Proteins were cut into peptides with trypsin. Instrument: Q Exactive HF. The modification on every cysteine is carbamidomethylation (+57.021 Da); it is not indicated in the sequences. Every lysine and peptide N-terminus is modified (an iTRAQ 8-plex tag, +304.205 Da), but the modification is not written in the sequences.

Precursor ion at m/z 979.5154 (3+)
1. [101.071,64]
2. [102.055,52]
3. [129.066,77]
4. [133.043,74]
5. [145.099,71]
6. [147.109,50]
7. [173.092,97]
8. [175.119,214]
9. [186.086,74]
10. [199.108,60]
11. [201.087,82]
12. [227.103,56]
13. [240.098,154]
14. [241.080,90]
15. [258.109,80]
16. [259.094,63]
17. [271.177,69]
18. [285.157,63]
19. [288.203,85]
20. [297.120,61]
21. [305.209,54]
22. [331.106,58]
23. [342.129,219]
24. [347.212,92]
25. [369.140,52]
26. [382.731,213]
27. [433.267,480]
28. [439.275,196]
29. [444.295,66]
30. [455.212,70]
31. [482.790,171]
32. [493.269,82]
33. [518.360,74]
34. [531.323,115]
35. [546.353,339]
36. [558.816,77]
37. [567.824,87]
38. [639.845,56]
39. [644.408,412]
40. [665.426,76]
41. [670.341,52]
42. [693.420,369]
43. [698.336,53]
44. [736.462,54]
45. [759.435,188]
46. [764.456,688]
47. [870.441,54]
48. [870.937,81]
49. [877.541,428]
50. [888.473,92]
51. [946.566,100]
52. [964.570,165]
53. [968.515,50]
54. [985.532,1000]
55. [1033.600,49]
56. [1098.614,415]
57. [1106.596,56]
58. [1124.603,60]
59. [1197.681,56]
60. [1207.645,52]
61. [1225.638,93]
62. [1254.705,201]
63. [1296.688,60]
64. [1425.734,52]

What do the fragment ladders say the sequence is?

Precursor at m/z 979.5154 and 3+, hence neutral mass 2935.524 Da.

The y series is read from the C-terminus and starts from water plus a proton (19.018):
y1 175.119: +156.101 = R
y2 288.203: +113.084 = L/I
y(n) 444.295: +156.092 = a mass that would fit R, or G + V
y(n) 531.323: +87.028 = S
y(n) 644.408: +113.085 = L/I
y(n) 759.435: +115.027 = D
y(n) 888.473: +129.038 = E
y(n) 985.532: +97.059 = P
y(n) 1098.614: +113.082 = L/I
y(n) 1197.681: +99.067 = V
y(n) 1254.705: +57.024 = G
What remains between the final y ion and the whole peptide (MH+)? 1681.83 = an open gap

b-ion series, N-terminus onward, starting at 1.007 (a proton):
b1 433.267: +432.260 = Q with the terminal +304.21
b2 546.353: +113.086 = L/I
b3 693.420: +147.067 = F
b4 764.456: +71.036 = A
b5 877.541: +113.085 = L/I
b6 964.570: +87.029 = S
b7 1124.603: +160.033 = C(+57.02)
b8 1225.638: +101.035 = T
b9 1296.688: +71.050 = A
b10 1425.734: +129.046 = E

b 1425.734 plus y 1254.705 differs from the neutral mass plus two protons by 257.10 = a mass that would fit A + W, or C(+57.02) + P, or E + Q

Sequence with mass gaps: QLFALSCTAE[gap 257.10]GVLPEDLS[gap 156.092]LR. L stands for leucine or isoleucine, which have the same mass.

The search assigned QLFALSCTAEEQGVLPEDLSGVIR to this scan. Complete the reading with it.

The gap of 257.10 is EQ, calculated 257.101.
The gap of 156.092 is GV, calculated 156.090.
Peptide mass: 2935.527 Da (calculated).

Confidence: 0.99
Marked peaks:
175.12  y_1
288.20  y_2
444.30  y_4
531.32  y_5
644.41  y_6
759.44  y_7
888.47  y_8
985.53  y_9
493.27  y_9(2+)
1098.61  y_10
1197.68  y_11
1254.71  y_12
433.27  b_1
546.35  b_2
693.42  b_3
764.46  b_4
877.54  b_5
964.57  b_6
1124.60  b_7
1225.64  b_8
1296.69  b_9
1425.73  b_10
271.18  y_2-NH3
968.52  y_9-NH3
946.57  b_6-H2O
1106.60  b_7-H2O
1207.65  b_8-H2O
518.36  a_2
665.43  a_3
736.46  a_4
173.09  int(TA)
186.09  int(QG)
199.11  int(PE-CO)
201.09  int(AE)
227.10  int(PE)
240.10  int(EQ-H2O)
241.08  int(EE-H2O)
258.11  int(EQ)
259.09  int(EE)
285.16  int(QGV)
342.13  int(PED)
455.21  int(LPED)
101.07  Q immonium
102.06  E immonium
133.04  C(cam) immonium
305.21  whole tag